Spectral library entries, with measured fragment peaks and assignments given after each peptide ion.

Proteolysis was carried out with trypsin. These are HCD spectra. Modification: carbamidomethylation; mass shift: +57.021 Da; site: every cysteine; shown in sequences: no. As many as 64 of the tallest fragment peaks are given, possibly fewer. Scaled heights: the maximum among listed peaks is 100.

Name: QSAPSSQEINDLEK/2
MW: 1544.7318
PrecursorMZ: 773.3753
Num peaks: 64
120.081 15
129.102 31 y1-H2O
130.086 11 y1-NH3
136.075 21
147.113 25 y1
157.097 13 PS-CO internal
159.076 10 SA internal
167.081 10 PS-H2O internal
171.076 9
173.129 12
175.119 25
183.149 13
185.092 19 PS internal
187.071 10
187.144 10
197.128 12
198.087 23 b2-H2O
199.072 11 b2-NH3
200.139 10 IN-CO internal
201.123 15
211.144 15
215.139 9
216.098 49 b2
228.135 22 IN internal
233.165 10
235.144 17
244.129 10
252.098 14
258.144 13 y2-H2O
259.093 12
269.124 34 b3-H2O
270.108 12 b3-NH3
276.156 12 y2
287.135 41 b3
389.238 10 y3
529.223 13 PSSQE internal
562.289 22
563.292 60
579.767 10
618.312 27 y5
630.310 70 y11^2
660.348 35
665.829 18 y12^2
731.395 23 y6
755.366 19
756.349 11
764.367 87 parent-H2O^2
829.432 10
860.440 24 y7
861.429 9
871.381 14
971.475 13 y8-NH3
985.493 34
986.509 17
988.483 12
1021.457 14
1075.528 36 y9
1103.537 11
1129.541 10
1139.495 13 b11-H2O
1162.555 34 y10
1216.589 10
1259.610 100 y11
1330.621 20
Match confidence: almost certain, 99%

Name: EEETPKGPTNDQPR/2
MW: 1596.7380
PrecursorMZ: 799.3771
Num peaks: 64
127.198 4
129.102 23
147.112 2
175.118 6 y1
185.092 5
197.519 6
213.088 8
226.155 59 PK internal
231.098 15 a2
241.081 17 b2-H2O
255.145 6 y2-NH3
259.093 12 b2
272.171 11 y2
283.176 2 PKG internal
327.204 4 TPK internal
342.127 2
352.114 2
370.126 11 b3-H2O
383.209 4
388.136 11 b3
400.230 47 y3
453.158 6
471.171 10 b4-H2O
489.183 5 b4
504.776 7
506.763 14 y9^2
515.253 2 y4
546.288 2 y10-H2O^2
546.778 2 y10-NH3^2
555.289 100 y10^2
576.292 2
583.799 3
584.374 6
605.813 34 y11^2
629.299 2 y5
652.320 2
661.326 5 y12-H2O^2
670.333 12 y12^2
710.344 6
725.850 2 y13-H2O^2
733.389 2
734.853 7 y13^2
735.376 19
751.395 2
753.341 5 b7-H2O
768.355 6
771.351 10 b7
777.366 10
781.369 13
782.350 5
790.372 96 parent-H2O^2
827.402 37 y7
838.404 2
884.422 92 y8
925.520 2
1008.546 13
1012.519 13 y9
1092.537 5 y10-NH3
1109.569 90 y10
1180.508 6 b11-H2O
1198.521 19 b11
1210.612 7 y11
1326.561 5
1339.660 3 y12
Match confidence: almost certain, 99%

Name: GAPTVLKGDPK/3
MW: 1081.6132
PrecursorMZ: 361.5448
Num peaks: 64
120.081 20
127.087 2
127.200 5
129.066 19 b2
129.091 3
129.102 61 y1-H2O
130.087 24 y1-NH3
133.061 3
136.076 25
147.113 55 y1
155.082 3
157.097 20
171.113 10
175.119 3
180.102 7 y3^2
181.098 7
185.092 10
185.165 3
197.772 3
199.108 10
201.124 3
209.130 3
213.087 7
216.099 6
216.135 3
226.155 18 y2-H2O
228.135 3
230.113 16
244.165 100 y2
280.166 10 PTV-H2O internal
285.155 3
287.172 6
292.166 6
298.176 15 PTV internal
301.151 10 KGD internal
310.176 30
313.150 16
313.188 5
315.166 9
329.694 8
356.206 26
383.264 3
384.224 8
409.245 3
411.261 7 PTVL internal
412.216 15
414.235 12 LKGD internal
450.237 3
451.268 3
488.282 7
492.280 7
513.303 11 y10^2
537.304 22
544.317 3
547.284 3
608.316 6
609.307 5
614.351 12
624.335 71
657.390 3 y6
711.403 25
726.340 13
756.461 3 y7
857.509 3 y8
Match confidence: almost certain, 99%

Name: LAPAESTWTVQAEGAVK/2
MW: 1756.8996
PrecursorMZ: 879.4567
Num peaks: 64
120.081 58
129.102 45 y1-H2O
130.086 17 y1-NH3
133.042 8
136.076 36
141.102 32 AP-CO internal
147.113 37 y1
157.133 21 a2
169.097 68 AP internal
175.118 20
185.092 7
185.127 15 b2
191.117 17
201.123 14 TV internal
204.086 7
213.085 7
216.097 12
217.081 7 ES internal
219.113 25
240.133 12 APA internal
244.091 13
246.180 13 y2
270.144 8
282.179 7 b3
283.142 12
285.154 16
298.139 81 PAE internal
374.239 23 y4
385.169 21 PAES internal
450.195 7
468.206 16
482.257 15 b5
486.215 14 PAEST internal
503.280 16 y5
574.324 24 y6
672.297 7 PAESTW internal
673.849 19
685.348 8 y7-NH3
702.379 44 y7
740.367 24
755.327 14
769.389 22
778.396 22 y15-H2O^2
787.397 100 y15^2
801.451 37 y8
815.408 84
823.404 13
854.404 7
861.444 23
870.414 15
902.497 87 y9
903.477 17
1088.574 83 y10
1089.555 19
1189.616 54 y11
1226.491 7
1227.491 16
1228.481 18
1276.646 72 y12
1277.624 20
1405.696 38 y13
1406.676 17
1476.709 21 y14
1573.760 13 y15
Match confidence: almost certain, 99%

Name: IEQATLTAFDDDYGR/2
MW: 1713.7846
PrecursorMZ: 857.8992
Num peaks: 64
120.081 10 immonium F
129.102 16
136.075 10 immonium Y
147.112 7
155.081 12
172.107 4 QA-CO internal
175.119 13 y1
197.127 6
200.103 10 QA internal
210.024 6
213.123 10
214.118 5
215.139 19 a2
226.118 7
232.139 5 y2
240.098 7 EQ-H2O internal
243.133 21 b2
258.108 9 EQ internal
259.091 7
268.165 12
283.139 12 QAT-H2O internal
301.150 5 QAT internal
329.144 5 EQA internal
371.191 25 b3
394.173 9
395.203 27 y3
396.217 5
397.206 6
412.182 6
414.233 5 a4
442.228 7 b4
480.242 5
498.254 6
510.228 14 y4
525.265 17 b5-H2O
543.272 6 b5
570.318 5
573.316 5
625.256 16 y5
638.344 6 b6-H2O
671.847 6
727.828 10 y13-H2O^2
740.279 16 y6
757.381 5
760.401 5
809.394 5
825.905 5
840.420 8
848.888 5 parent-H2O^2
887.351 40 y7
958.387 53 y8
1030.556 9
1059.436 100 y9
1117.572 7
1172.520 45 y10
1242.546 12
1255.546 6 y11-H2O
1273.570 51 y11
1326.585 7 y12-H2O
1342.673 6
1344.608 32 y12
1345.591 10
1455.617 5
1472.668 7 y13
Match confidence: almost certain, 99%

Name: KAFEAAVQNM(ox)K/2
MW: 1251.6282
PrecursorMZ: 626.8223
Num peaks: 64
120.081 6 immonium F
127.050 5
129.102 100 y1-H2O
130.086 5 y1-NH3
136.076 6
145.061 4
147.112 10 y1
155.118 8
175.119 6
182.128 7 b2-H2O
183.113 7 b2-NH3
200.139 16 b2
219.114 4
230.150 4 y2-CH4SO
231.149 6
250.119 18
256.092 7
277.118 6 y2-NH3
278.113 6
294.147 9 y2
329.198 7 b3-H2O
344.193 7 y3-CH4SO
347.208 8 b3
348.155 7 AFE internal
377.182 4
391.193 4
408.192 13 y3
419.194 6 AFEA internal
455.225 6
458.239 6 b4-H2O
472.253 7 y4-CH4SO
476.251 5 b4
518.242 7 y4-H2O
519.225 8 y4-NH3
536.249 12 y4
547.289 7 b5
571.323 8 y5-CH4SO
585.818 6
586.309 17
594.822 87 parent-CH4SO^2
617.815 6 parent-H2O^2
618.317 21
635.317 14 y5
642.357 13 y6-CH4SO
662.347 16
706.356 16 y6
713.394 18 y7-CH4SO
717.393 14 b7
748.323 7
763.394 12
777.392 24 y7
814.400 4
842.436 13 y8-CH4SO
845.453 9 b8
850.426 21
877.361 17
906.434 17 y8
959.496 8 b9
976.430 20
979.466 10
989.504 30 y9-CH4SO
1053.503 27 y9
1060.543 25 y10-CH4SO
1124.538 20 y10
Match confidence: almost certain, 99%